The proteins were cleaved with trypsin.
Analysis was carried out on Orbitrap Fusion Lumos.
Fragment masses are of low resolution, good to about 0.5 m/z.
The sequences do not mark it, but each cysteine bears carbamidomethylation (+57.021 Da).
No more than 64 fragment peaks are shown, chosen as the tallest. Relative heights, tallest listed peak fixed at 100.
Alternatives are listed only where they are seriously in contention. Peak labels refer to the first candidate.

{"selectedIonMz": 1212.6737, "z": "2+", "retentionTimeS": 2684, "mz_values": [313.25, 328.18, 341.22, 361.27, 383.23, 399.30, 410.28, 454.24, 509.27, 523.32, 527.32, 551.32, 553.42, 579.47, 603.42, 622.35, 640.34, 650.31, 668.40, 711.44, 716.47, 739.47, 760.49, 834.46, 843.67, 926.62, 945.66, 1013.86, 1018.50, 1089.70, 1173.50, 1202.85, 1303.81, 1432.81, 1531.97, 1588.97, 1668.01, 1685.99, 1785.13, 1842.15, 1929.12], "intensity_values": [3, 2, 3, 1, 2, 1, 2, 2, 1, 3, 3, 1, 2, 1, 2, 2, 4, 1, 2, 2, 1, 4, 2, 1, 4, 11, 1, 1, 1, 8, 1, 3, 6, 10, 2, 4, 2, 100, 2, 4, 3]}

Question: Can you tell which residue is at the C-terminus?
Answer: Residue: arginine (R).

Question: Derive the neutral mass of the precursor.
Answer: Neutral mass = 2 × (m/z − 1.00728) = 2423.333 Da.

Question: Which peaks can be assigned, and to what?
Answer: 361.27 -> y3 +SVR, 603.42 -> y5 +LE, 716.47 -> y6 +L, 926.62 -> y8 +PL, 1089.70 -> y9 +Y, 1202.85 -> y10 +L, 1303.81 -> y11 +T, 1432.81 -> y12 +E, 1531.97 -> y13 +V, 1588.97 -> y14 +G, 1685.99 -> y15 +P, 843.67 -> y15^2, 1842.15 -> y17 +GV, 1929.12 -> y18 +S, 328.18 -> b3 +LVD, 399.30 -> b4 +A, 640.34 -> b7 +PSG, 739.47 -> b8 +V, 1668.01 -> y15-H2O, 622.35 -> b7-H2O

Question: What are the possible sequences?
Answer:
- LVDAPSGVPGVETLYPLLLESVR | very high, 99%

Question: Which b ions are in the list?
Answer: b3, b4, b7 and b8.

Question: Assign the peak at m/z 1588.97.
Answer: The peak at m/z 1588.97 is the ion y14, which here means the last 14 residues (GVETLYPLLLESVR), charge 1+.

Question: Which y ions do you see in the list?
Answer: y3, y5, y6, y8, y9, y10, y11, y12, y13, y14, y15, y17 and y18.

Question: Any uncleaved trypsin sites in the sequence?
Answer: There are none.